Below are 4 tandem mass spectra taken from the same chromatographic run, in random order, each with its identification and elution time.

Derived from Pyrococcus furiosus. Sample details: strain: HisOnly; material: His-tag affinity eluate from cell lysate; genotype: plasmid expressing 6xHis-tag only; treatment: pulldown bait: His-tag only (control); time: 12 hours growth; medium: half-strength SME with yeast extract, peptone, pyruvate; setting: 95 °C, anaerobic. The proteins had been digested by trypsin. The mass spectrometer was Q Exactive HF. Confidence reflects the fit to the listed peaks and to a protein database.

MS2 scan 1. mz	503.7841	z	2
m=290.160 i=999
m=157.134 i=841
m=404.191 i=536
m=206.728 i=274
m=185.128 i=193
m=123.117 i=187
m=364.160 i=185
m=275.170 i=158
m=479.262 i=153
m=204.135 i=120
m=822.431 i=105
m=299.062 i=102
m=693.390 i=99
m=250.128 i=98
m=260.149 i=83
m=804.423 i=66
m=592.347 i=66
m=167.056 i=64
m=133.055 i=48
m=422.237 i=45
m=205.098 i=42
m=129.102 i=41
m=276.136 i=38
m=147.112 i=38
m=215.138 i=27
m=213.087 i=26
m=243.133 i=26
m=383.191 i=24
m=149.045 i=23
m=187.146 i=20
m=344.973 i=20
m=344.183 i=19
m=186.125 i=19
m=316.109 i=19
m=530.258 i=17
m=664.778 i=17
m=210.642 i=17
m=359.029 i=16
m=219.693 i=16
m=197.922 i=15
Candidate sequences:
#1 AIETLGFAGK: 0.99
Fragment ions: 147.112 [y_1]; 204.135 [y_2]; 275.170 [y_3]; 422.237 [y_4]; 479.262 [y_5]; 592.347 [y_6]; 693.390 [y_7]; 822.431 [y_8]; 185.128 [b_2]; 129.102 [y_1-H2O]; 186.125 [y_2-H2O]; 804.423 [y_8-H2O]; 157.134 [a_2]; 344.183 [internal-IET]
Elution time: 30.7 minutes

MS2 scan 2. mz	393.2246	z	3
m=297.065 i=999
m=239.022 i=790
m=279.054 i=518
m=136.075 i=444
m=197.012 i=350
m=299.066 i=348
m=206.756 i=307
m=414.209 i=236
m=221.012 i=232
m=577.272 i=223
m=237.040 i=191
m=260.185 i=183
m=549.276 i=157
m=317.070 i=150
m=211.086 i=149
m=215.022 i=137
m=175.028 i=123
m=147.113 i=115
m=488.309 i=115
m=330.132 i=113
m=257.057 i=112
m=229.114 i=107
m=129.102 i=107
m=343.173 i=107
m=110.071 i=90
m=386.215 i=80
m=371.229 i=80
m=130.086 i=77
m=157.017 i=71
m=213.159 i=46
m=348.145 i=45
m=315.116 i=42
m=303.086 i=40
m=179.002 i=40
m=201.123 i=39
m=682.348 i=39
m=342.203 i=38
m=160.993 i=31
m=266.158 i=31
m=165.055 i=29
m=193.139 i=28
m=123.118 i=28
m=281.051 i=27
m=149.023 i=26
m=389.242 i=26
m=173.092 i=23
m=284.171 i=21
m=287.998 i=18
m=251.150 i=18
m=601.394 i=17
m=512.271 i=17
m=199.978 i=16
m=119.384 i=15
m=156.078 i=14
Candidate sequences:
#1 RGEAYIVEIK: 0.99
Fragment ions: 147.113 [y_1]; 389.242 [y_3]; 488.309 [y_4]; 601.394 [y_5]; 343.173 [b_3]; 414.209 [b_4]; 577.272 [b_5]; 129.102 [y_1-H2O]; 130.086 [y_1-NH3]; 371.229 [y_3-H2O]; 386.215 [b_7-H2O²⁺]; 549.276 [a_5]; 342.203 [internal-IVE]; 136.075 [Y immonium]
Elution time: 27.4 minutes

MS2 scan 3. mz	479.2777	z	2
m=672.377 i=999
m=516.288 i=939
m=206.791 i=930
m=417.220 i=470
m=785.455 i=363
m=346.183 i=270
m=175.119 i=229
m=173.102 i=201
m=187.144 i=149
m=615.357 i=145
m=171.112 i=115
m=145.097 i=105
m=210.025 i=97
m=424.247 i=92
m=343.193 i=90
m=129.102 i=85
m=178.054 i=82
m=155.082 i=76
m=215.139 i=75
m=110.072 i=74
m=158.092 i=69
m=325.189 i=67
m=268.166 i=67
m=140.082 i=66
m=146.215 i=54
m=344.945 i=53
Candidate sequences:
#1 ATIGVVAGGGR: 0.99
Fragment ions: 175.119 [y_1]; 346.183 [y_4]; 417.220 [y_5]; 516.288 [y_6]; 615.357 [y_7]; 672.377 [y_8]; 785.455 [y_9]; 343.193 [b_4]; 158.092 [y_1-NH3]; 155.082 [b_2-H2O]; 268.166 [b_3-H2O]; 325.189 [b_4-H2O]; 145.097 [a_2]; 171.112 [internal-IG]; 187.144 [internal-TI-CO]; 215.139 [internal-TI]
Elution time: 21.4 minutes

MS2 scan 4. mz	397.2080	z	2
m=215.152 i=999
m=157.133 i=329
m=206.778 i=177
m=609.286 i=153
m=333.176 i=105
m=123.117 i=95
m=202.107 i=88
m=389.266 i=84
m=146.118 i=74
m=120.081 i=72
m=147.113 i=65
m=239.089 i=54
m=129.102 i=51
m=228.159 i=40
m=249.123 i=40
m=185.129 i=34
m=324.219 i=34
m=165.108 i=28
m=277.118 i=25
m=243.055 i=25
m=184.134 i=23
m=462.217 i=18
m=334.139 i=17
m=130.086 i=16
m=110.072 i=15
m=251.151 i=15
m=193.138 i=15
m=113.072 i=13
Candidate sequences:
#1 AIFEGEK: 0.98
Fragment ions: 147.113 [y_1]; 333.176 [y_3]; 462.217 [y_4]; 609.286 [y_5]; 185.129 [b_2]; 129.102 [y_1-H2O]; 130.086 [y_1-NH3]; 157.133 [a_2]; 334.139 [internal-FEG]; 120.081 [F immonium]
Elution time: 19.7 minutes